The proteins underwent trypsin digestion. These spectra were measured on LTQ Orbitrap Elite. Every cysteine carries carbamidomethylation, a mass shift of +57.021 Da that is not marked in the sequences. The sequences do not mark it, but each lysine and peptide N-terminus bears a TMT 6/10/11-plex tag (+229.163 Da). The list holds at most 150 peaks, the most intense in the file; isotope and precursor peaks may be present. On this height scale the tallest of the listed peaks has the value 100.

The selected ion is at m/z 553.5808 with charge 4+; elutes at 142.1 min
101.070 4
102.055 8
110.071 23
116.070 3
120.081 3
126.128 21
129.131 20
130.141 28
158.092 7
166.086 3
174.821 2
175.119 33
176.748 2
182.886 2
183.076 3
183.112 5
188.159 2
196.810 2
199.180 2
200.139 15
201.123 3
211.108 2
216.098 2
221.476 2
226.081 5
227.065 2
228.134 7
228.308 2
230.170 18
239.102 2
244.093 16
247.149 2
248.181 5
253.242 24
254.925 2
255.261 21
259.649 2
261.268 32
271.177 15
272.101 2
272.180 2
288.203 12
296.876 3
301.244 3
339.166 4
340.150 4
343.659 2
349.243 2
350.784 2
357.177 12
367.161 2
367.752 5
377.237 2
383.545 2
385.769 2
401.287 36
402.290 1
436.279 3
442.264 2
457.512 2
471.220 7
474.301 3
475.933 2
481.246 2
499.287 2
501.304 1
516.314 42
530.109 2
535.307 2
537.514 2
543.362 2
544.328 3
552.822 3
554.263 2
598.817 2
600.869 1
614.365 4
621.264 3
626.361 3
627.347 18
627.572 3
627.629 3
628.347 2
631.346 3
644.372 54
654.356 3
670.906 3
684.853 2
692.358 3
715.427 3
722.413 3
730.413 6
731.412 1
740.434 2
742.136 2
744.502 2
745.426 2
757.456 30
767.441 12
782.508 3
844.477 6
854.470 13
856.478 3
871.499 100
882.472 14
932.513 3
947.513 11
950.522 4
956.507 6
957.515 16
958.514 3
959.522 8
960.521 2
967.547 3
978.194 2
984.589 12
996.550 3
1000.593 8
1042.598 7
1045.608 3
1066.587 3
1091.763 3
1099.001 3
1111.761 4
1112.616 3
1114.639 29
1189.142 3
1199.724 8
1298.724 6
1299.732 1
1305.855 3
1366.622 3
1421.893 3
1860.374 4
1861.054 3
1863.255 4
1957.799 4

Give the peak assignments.
101.070  imm(Q)
102.055  imm(E)
110.071  imm(H)
120.081  imm(F)
126.128  reporter ion
129.131  reporter ion
130.141  reporter ion
158.092  y1-NH3
175.119  y1
200.139  int NI-CO
216.098  int EN-CO
226.081  int EN-H2O
228.134  int NI
230.170  tag ion
244.093  int EN
271.177  y2-NH3
272.180  y2-NH3 isotope
288.203  y2
339.166  int ENI-H2O
349.243  a1
357.177  int ENI
367.752  b2++
377.237  b1
401.287  y3
402.290  y3 isotope
436.279  b3++
471.220  int NIQD
499.287  y4-NH3
516.314  y4
614.365  b6++
626.361  y5-H2O
627.347  y5-NH3
628.347  y5-NH3 isotope
644.372  y5
670.906  b7++
740.434  y6-NH3
757.456  y6
854.470  y7-NH3
871.499  y7
967.547  y8-NH3
984.589  y8
1000.593  b4
1114.639  b5

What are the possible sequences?
  FKHENIINIQDILR, probability 0.99

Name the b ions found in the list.
b1, b2, b3, b4, b5, b6 and b7.